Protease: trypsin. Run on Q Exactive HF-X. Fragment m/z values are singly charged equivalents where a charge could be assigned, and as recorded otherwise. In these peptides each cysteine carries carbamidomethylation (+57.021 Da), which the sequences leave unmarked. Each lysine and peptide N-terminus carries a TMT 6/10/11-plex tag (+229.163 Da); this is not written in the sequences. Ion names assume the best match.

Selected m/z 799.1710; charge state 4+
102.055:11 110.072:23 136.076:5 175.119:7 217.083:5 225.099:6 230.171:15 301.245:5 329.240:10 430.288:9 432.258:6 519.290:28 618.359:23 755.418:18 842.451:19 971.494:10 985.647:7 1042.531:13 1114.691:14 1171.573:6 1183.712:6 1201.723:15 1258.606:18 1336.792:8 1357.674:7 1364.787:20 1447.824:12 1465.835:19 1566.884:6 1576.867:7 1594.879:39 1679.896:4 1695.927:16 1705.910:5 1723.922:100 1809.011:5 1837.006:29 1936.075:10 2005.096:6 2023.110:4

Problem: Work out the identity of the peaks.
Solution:
mz,ion
102.055,Imm-E
110.072,Imm-H
136.076,Imm-Y
175.119,y1
217.083,internal ES
225.099,internal SH
230.171,whole tag
301.245,a1
329.240,b1
430.288,b2
432.258,y4
519.290,y5
618.359,y6
755.418,y7
842.451,y8
971.494,y9
985.647,b5
1042.531,y10
1114.691,b6
1171.573,y11
1183.712,b7-H2O
1201.723,b7
1258.606,y12
1336.792,a8
1357.674,y13
1364.787,b8
1447.824,b9-H2O
1465.835,b9
1566.884,a10
1576.867,b10-H2O
1594.879,b10
1695.927,a11
1705.910,b11-H2O
1723.922,b11
1809.011,a12
1837.006,b12
1936.075,b13
2005.096,b14-H2O
2023.110,b14

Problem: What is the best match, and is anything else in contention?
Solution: {"VTPTKESYTEEIVSEAESHVSGISR": "very strong, 99%"}

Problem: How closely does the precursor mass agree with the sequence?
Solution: -0.2 ppm, based on a calculated m/z of 799.1712.